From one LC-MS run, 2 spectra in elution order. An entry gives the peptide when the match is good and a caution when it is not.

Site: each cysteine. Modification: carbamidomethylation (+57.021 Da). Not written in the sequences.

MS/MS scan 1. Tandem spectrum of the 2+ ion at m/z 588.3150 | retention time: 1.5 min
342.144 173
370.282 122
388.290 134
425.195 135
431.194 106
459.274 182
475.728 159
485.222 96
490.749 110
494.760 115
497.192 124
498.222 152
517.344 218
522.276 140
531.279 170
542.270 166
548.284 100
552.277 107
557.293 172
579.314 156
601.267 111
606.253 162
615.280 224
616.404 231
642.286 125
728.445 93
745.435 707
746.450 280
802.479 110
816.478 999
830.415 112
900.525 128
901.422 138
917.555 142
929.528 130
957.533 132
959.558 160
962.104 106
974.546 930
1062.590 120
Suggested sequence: none found
Neutral mass: 1174.615 Da

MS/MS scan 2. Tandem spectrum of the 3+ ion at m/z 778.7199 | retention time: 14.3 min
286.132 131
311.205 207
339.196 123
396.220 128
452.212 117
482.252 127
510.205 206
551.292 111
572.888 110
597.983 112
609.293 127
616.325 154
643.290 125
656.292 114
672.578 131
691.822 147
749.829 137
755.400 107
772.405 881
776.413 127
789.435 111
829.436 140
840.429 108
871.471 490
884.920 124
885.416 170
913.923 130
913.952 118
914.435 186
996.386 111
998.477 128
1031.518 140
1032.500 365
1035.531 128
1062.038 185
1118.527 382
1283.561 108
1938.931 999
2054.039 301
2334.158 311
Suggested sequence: unknown
Neutral mass: 2333.138 Da

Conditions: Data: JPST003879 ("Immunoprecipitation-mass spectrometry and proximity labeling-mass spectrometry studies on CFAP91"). Source organism: Mus musculus. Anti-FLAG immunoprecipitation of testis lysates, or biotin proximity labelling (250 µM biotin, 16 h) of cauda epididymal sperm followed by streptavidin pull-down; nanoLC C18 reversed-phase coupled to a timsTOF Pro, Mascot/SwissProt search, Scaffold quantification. Sample details: method: nanoLC-MS/MS, timsTOF Pro. Digestion: trypsin.